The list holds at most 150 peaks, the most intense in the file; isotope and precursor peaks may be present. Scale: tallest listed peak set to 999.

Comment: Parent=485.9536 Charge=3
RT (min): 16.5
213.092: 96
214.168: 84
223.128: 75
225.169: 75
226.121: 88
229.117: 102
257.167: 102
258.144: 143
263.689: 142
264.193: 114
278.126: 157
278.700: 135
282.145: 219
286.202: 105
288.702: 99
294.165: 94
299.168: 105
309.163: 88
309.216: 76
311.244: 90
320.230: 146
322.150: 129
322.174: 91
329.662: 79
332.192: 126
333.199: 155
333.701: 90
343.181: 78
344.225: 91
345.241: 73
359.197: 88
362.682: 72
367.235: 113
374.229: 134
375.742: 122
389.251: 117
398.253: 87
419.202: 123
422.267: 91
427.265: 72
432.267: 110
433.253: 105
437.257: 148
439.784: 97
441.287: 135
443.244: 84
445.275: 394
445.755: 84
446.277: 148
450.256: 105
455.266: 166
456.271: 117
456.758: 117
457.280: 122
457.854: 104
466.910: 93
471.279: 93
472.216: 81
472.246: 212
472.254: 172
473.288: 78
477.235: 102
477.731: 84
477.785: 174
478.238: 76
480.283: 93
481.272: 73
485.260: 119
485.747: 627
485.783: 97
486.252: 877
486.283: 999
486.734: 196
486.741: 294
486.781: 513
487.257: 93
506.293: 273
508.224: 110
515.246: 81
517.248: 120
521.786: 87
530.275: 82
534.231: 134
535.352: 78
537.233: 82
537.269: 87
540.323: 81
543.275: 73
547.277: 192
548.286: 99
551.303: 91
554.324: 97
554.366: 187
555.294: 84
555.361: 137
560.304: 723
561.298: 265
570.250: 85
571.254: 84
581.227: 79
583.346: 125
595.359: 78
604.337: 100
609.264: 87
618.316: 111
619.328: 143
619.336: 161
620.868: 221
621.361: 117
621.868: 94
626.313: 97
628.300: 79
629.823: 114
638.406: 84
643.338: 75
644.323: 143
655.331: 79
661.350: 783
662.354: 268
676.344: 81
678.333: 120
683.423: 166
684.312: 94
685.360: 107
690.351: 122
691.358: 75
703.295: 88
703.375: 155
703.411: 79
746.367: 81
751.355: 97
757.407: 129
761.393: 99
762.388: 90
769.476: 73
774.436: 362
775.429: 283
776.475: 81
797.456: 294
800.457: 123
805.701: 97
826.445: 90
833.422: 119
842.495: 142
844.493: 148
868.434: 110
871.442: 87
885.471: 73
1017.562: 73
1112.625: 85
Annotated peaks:
332.192,y3 +GQK
445.275,y4 +I
560.304,y5 +D
661.350,y6 +T
774.436,y7 +L
1112.625,y10 +PIQ
620.868,y11++ +K
344.225,b3 +SKK
441.287,b4 +P
554.366,b5 +I
398.253,b7++ +QL
506.293,b9++ +TD
258.144,y2-NH3
427.265,y4-H2O
543.275,y5-NH3
643.338,y6-H2O
644.323,y6-NH3
322.174,y6-H2O++
757.407,y7-NH3
885.471,y8-NH3
443.244,y8-NH3++
333.199,b6-NH3++
389.251,b7-H2O++
439.784,b8-H2O++
554.324,b10-NH3++
480.283,parent-NH3+++
333.701,b6-NH3++ M+1
446.277,y4 M+1
662.354,y6 M+1
Putative peptide: SKKPIQLTDIGQK
ID confidence: 0.99
Lower-ranked matches: none
Modified residues: none | Chemical formula: C64H114N18O20 | Share of listed intensity explained: 25% | Observed mass: 1454.839 Da

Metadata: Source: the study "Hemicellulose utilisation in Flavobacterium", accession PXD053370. The sample is from Flavobacterium sp. F52. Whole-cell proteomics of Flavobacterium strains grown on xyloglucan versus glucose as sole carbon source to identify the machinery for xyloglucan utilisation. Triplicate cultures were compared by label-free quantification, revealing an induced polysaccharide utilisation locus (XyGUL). Recorded for this sample: strain: DSM2064 (UW101); material: whole cells; medium: minimal A medium with xyloglucan. The digest was prepared with trypsin. The instrument used was Orbitrap Fusion.